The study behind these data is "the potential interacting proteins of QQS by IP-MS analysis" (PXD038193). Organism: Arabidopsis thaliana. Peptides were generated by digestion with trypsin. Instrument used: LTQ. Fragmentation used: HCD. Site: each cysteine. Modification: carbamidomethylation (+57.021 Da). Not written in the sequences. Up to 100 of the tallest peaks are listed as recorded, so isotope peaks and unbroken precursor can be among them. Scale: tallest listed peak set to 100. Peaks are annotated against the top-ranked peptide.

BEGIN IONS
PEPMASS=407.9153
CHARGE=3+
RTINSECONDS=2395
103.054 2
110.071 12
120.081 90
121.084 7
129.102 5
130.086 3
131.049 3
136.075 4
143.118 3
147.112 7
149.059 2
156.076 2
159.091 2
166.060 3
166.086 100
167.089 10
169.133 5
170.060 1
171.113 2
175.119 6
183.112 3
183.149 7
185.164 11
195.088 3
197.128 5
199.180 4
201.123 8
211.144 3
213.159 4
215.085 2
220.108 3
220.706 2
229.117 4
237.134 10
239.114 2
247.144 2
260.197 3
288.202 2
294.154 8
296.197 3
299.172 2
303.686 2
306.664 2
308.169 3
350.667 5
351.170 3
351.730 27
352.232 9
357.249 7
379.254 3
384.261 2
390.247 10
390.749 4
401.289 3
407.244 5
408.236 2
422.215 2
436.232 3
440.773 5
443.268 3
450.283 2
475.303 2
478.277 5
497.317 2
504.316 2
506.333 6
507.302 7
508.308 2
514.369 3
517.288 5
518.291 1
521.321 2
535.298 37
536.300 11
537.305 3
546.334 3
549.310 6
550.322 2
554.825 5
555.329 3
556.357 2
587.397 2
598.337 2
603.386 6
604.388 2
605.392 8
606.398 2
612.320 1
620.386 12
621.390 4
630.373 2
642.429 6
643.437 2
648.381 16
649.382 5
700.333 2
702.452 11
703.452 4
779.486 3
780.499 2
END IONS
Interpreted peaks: {"110.071": "imm. H", "175.119": "y(1)", "201.123": "a(2)", "229.117": "b(2)", "288.202": "y(2)", "384.261": "y(3)-NH3", "390.247": "y(6)++", "390.749": "y(6)++ M+1", "401.289": "y(3)", "440.773": "y(7)++", "497.317": "y(8)++", "514.369": "y(4)", "554.825": "y(9)++", "555.329": "y(9)++ M+1", "642.429": "y(5)", "643.437": "y(5) M+1", "779.486": "y(6)"}
Sequence: LDLTHQILLR
ID confidence: fairly confident, 90%
Theoretical neutral mass: 1220.7241 Da
Precursor error: -0.0 ppm
Explained intensity: 12%
Neutral mass: 1220.724 Da
Residues whose order the peaks leave open: none